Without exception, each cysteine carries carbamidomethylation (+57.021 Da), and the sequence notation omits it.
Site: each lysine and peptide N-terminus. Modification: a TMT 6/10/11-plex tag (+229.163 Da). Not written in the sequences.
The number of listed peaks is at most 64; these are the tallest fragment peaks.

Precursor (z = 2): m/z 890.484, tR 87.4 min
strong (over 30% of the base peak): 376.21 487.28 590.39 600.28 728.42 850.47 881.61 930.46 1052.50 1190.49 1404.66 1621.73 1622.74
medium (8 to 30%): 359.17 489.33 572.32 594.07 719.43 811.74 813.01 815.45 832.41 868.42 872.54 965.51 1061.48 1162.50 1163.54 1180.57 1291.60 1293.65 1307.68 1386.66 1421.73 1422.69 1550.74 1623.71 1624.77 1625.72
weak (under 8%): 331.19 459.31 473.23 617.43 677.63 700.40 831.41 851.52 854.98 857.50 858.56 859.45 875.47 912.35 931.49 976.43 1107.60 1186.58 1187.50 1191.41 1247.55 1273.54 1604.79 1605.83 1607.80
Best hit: EQLQSDMETLK (99%)
Modifications: only the fixed ones
Formula: C70[13C]8H132N16[15N]2O26S
Matched intensity: 73%
Protein: Protein Daple (CCDC88C, Q9P219)
Residues whose order the peaks leave open: none
Peaks accounted for: 850.47 is y5, 930.46 is b6, 1190.49 is b8, 881.61 is precursor-H2O++, 1052.50 is y7, 590.39 is y3, 728.42 is b4, 487.28 is b2, 1404.66 is b10, 376.21 is y1, 600.28 is b3, 1180.57 is y8, 1421.73 is y10, 359.17 is b1, 1293.65 is y9, 1291.60 is b9, 489.33 is y2, 965.51 is y6, 1061.48 is b7, 1386.66 is b10-H2O, 719.43 is y4, 1163.54 is y8-NH3, 815.45 is b5, 1162.50 is a8 or y8-H2O, 1422.69 is y10 iso1, 572.32 is a3 or y3-H2O, 832.41 is y5-H2O, 331.19 is a1, 851.52 is y5 iso1, 1273.54 is b9-H2O, 700.40 is a4, 1191.41 is b8 iso1, 459.31 is a2, 912.35 is b6-H2O, 931.49 is b6 iso1

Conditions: Origin (species): Homo sapiens. Proteins were digested with trypsin. Acquisition: CID on Orbitrap Fusion Lumos. Low-resolution MS/MS; allow 0.5 m/z on fragment masses.